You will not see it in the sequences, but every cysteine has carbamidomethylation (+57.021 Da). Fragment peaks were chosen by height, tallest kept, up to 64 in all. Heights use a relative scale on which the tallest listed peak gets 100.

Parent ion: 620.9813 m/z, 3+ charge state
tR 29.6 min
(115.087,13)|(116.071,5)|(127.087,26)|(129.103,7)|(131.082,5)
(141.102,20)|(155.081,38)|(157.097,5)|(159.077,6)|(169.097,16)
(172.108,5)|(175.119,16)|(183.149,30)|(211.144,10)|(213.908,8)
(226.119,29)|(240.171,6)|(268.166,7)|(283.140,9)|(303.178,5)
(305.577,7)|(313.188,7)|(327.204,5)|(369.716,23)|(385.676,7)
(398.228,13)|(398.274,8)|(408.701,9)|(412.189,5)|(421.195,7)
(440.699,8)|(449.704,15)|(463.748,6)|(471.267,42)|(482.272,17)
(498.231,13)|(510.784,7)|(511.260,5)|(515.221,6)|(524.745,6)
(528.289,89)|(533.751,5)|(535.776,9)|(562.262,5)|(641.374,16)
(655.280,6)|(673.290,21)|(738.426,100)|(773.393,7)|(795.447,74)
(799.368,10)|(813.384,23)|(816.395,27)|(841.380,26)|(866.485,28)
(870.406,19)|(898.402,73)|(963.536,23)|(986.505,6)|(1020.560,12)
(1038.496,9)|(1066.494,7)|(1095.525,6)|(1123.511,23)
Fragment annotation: y1+ +R = 175.12 | y3+ +GA = 303.18 | y5+ +PA = 471.27 | y6+ +G = 528.29 | y7+ +I = 641.37 | y8+ +P = 738.43 | y8++ = 369.72 | y9+ +G = 795.45 | y9++ = 398.23 | y10+ +A = 866.49 | y11+ +P = 963.54 | y11++ = 482.27 | y12+ +G = 1020.56 | y12++ = 510.78 | b5+ = 515.22 | b7+ +TG = 673.29 | b8++ +P = 385.68 | b9+ +A = 841.38 | b9++ = 421.20 | b10+ +G = 898.40 | b10++ = 449.70 | b11++ +P = 498.23 | b12+ +A = 1066.49 | b12++ = 533.75 | b13+ +G = 1123.51 | b13++ = 562.26 | y6-NH3+ = 511.26 | b7-H2O+ = 655.28 | b9-H2O++ = 412.19 | b10-H2O++ = 440.70 | b12-H2O++ = 524.75 | a9+ = 813.38 | a10+ = 870.41 | a12+ = 1038.50 | a13+ = 1095.53 | internal GP-CO = 127.09 | internal TG-CO = 131.08 | internal PA-CO = 141.10 | internal GP = 155.08 | internal TG = 159.08 | internal PA = 169.10 | internal PI-CO = 183.15 | internal PI = 211.14 | internal GPA = 226.12 | internal GPI = 268.17 | internal GPAG = 283.14
Assignment: GDRGETGPAGPAGPIGPAGAR [confident, 99%]
Modified residues: none
Molecular formula: C77H125N27O27
Precursor mass error: -0.9 ppm
Explained intensity: 86%
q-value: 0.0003
Protein: Collagen alpha-1(I) chain (Col1a1, P11087)
Organism: Mus musculus
Observed mass: 1859.922 Da
Specificity: one end was not made by the enzyme
Order taken from the database: G1-E5, T6-G7, P17-A18, G19-A20

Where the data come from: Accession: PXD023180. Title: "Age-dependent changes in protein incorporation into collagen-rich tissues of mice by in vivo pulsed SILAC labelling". Organism: Mus musculus. Conditions of this sample: treatment: pulsed SILAC heavy lysine diet. Proteins were digested with trypsin. The fragmentation method was HCD.